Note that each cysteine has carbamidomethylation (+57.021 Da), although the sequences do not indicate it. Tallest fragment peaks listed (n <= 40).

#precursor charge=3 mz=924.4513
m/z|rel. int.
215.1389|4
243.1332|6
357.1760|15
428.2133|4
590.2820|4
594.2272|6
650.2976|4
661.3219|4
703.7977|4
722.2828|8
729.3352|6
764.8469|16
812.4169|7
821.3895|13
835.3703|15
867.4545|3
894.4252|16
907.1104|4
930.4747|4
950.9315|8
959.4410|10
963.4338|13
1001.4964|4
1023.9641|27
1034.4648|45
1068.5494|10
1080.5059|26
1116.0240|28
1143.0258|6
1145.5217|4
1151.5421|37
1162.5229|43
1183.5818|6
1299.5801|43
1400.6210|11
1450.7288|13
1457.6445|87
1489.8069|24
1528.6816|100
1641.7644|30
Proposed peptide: IENLAALEEFIAGTHQAQLQSCGDR (very high, 99%)
Mods: only the fixed ones
Formula: C117H187N35O41S
Monoisotopic mass: 2770.3344 Da
Mass error: -0.9 ppm
Share of listed intensity explained: 85%
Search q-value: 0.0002
Precursor neutral mass: 2770.332 Da
Fragment annotation: 215.1389 = a2 | 243.1332 = b2 | 357.1760 = b3 | 428.2133 = int. ENLA | 594.2272 = y5 | 650.2976 = y11^2+ | 722.2828 = y6 | 729.3352 = y13^2+ | 764.8469 = y14^2+ | 821.3895 = y15^2+ | 835.3703 = y7 | 950.9315 = y17-NH3^2+ | 959.4410 = y17^2+ | 963.4338 = y8 | 1023.9641 = y18^2+ | 1034.4648 = y9 | 1080.5059 = y19^2+ | 1116.0240 = y20^2+ | 1143.0258 = y21-NH3^2+ | 1151.5421 = y21^2+ | 1162.5229 = y10 | 1299.5801 = y11 | 1400.6210 = y12 | 1457.6445 = y13 | 1528.6816 = y14 | 1641.7644 = y15

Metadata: In terms of species, the sample is from Polytomella sp. SAG 198.80. Recorded for this sample: strain: SAG 198.80; material: cells; medium: HAP medium with acetate (1 gC/L); time: exponential growth phase. Enzyme used for proteolysis: trypsin. Instrument of acquisition: Q Exactive HF.